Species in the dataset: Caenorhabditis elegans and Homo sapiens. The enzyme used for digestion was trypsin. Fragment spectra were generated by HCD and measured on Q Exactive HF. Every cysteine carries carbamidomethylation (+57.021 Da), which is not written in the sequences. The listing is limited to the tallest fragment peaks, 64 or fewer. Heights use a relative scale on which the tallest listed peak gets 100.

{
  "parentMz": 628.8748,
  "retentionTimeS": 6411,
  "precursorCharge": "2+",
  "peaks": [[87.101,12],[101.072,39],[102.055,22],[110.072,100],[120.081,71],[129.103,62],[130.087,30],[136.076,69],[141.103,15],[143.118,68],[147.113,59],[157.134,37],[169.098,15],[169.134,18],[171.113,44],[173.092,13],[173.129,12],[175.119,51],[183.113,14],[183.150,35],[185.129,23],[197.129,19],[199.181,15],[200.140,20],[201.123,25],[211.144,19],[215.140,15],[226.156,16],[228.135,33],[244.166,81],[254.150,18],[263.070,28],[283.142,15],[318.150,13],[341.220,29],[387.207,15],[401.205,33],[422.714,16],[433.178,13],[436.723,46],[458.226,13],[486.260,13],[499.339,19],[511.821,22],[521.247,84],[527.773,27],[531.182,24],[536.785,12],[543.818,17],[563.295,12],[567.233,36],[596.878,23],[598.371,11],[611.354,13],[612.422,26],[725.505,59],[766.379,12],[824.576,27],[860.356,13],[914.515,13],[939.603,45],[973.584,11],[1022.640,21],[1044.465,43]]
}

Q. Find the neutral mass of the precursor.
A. Result 1255.735 Da; calc: (m/z − 1.00728) × 2.

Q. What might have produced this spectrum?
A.
#1 GIM(ox)DVLIRVPK - very high

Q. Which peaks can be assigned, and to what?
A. 244.166 [y2], 143.118 [a2], 129.103 [y1-H2O], 147.113 [y1], 725.505 [y6], 939.603 [y8], 171.113 [b2], 130.087 [y1-NH3], 824.576 [y7], 612.422 [y5], 596.878 [prec-CH4SO 2+], 511.821 [y9-CH4SO 2+], 1022.640 [y9-CH4SO], 499.339 [y4], 254.150 [b3-CH4SO], 543.818 [y9 2+], 226.156 [y2-H2O], 433.178 [b4], 318.150 [b3], 914.515 [b8]

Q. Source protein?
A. ADP/ATP translocase (Q17407, Caenorhabditis elegans), residues 57 to 67; number of other genes with the same peptide: 1.

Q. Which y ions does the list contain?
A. y1, y2, y4, y5, y6, y7, y8 and y9.

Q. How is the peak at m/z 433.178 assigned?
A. m/z 433.178 corresponds to b4, i.e. the first 4 residues (GIMD), charge 1+.